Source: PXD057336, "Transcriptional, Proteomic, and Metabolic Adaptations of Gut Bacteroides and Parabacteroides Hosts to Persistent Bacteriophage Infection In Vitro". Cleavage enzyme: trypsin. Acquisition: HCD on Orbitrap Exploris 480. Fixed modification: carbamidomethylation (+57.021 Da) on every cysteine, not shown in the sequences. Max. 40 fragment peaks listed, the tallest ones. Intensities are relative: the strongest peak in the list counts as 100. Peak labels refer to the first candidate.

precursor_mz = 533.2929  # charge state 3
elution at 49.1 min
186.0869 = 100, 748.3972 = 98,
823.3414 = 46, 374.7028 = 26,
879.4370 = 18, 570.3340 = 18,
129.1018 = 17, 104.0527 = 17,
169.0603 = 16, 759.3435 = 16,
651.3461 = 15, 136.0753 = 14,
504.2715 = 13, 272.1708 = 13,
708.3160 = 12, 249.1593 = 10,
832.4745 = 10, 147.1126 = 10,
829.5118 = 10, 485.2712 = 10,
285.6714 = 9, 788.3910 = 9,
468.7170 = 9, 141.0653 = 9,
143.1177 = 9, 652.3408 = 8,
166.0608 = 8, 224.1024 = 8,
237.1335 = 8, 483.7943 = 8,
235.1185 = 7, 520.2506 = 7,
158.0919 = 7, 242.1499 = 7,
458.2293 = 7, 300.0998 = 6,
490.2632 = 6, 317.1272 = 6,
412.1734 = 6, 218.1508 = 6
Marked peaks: y1-NH3 = 158.09; y5²⁺ = 285.67; b8²⁺ = 458.23; y5 = 570.33
What it could be:
1) KGDRTDIELPAVQR	tentative
Measured neutral mass: 1596.857 Da
Probable co-eluting peptide: ANMPFANTAK (2+), giving y1 = 147.11; b2 = 186.09; y2 = 218.15; b3 = 317.13; y6 = 651.35; y7 = 748.40; y8 = 879.44